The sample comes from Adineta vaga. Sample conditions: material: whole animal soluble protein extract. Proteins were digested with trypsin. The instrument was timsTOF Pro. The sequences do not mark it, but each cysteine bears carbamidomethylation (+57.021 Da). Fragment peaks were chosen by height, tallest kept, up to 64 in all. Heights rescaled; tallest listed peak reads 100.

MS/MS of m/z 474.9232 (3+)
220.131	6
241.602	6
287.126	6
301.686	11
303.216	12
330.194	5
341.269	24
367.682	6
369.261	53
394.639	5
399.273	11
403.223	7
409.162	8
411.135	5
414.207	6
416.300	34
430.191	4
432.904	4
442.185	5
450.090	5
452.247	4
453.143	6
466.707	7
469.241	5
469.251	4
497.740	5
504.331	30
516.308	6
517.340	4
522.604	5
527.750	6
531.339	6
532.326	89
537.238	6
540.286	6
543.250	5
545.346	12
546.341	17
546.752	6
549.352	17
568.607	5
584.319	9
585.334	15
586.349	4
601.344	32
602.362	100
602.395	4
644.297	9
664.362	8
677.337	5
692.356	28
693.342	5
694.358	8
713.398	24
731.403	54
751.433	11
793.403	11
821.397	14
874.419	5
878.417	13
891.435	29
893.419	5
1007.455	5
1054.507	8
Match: RLVYCEGELKR
Posterior probability: 99%
Precursor error: +2.0 ppm
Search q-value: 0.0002
Peak annotations:
303.22 y2
416.30 y3
545.35 y4
602.36 y5
301.69 y5(2+)
731.40 y6
891.44 y7
1054.51 y8
527.75 y8(2+)
369.26 b3
532.33 b4
692.36 b5
821.40 b6
878.42 b7
1007.46 b8
399.27 y3-NH3
585.33 y5-NH3
713.40 y6-H2O
874.42 y7-NH3
341.27 a3
504.33 a4
664.36 a5
793.40 a6
469.25 precursor-NH3(3+)
453.14 int. YCE